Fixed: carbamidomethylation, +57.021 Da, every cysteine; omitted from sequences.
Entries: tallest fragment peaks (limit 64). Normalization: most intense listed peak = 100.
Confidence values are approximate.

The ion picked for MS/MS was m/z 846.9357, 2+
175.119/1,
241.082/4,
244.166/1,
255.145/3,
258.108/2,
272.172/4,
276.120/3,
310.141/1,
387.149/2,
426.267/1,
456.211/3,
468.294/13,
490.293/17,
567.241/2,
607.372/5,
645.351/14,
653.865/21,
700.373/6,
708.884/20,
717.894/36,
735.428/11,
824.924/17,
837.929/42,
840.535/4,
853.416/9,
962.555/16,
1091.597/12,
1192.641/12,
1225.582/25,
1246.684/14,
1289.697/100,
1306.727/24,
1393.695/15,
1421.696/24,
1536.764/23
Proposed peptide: (+42.01)-SEQPTEQVQRPVPR
Assignment confidence: 99%
Precursor error: -1.3 ppm; Explained intensity: 82%; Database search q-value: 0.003; From protein: Uncharacterized protein (PPAR00522_LOCUS16799, A0A7S0VD87); Order not fixed by the main ion series: S1-E2, P4-E6, V8-R10, P11-V12
Peaks accounted for: 175.119 = y1, 241.082 = b2-H2O, 255.145 = y2-NH3, 258.108 = internal EQ, 272.172 = y2, 387.149 = b3, 426.267 = y7++, 456.211 = internal EQPT, 468.294 = y4, 490.293 = y8++, 567.241 = b5-H2O, 607.372 = y5-NH3, 645.351 = y11-NH3++, 653.865 = y11++, 708.884 = y12-H2O++, 717.894 = y12++, 735.428 = y6-NH3, 837.929 = prec-H2O++, 962.555 = y8-NH3, 1091.597 = y9-NH3, 1192.641 = y10-NH3, 1225.582 = b10, 1289.697 = y11-NH3, 1306.727 = y11, 1421.696 = b12

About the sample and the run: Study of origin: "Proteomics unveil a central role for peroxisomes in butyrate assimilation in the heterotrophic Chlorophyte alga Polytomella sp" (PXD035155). Species: Polytomella sp. SAG 198.80. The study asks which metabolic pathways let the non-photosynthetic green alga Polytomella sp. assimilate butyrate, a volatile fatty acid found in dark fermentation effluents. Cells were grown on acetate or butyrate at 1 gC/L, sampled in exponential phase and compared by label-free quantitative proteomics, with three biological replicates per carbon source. The sample: strain: SAG 198.80; material: cells; medium: HAP medium with acetate (1 gC/L); time: exponential growth phase. The peptides come from proteins digested with trypsin. The data come from Q Exactive HF.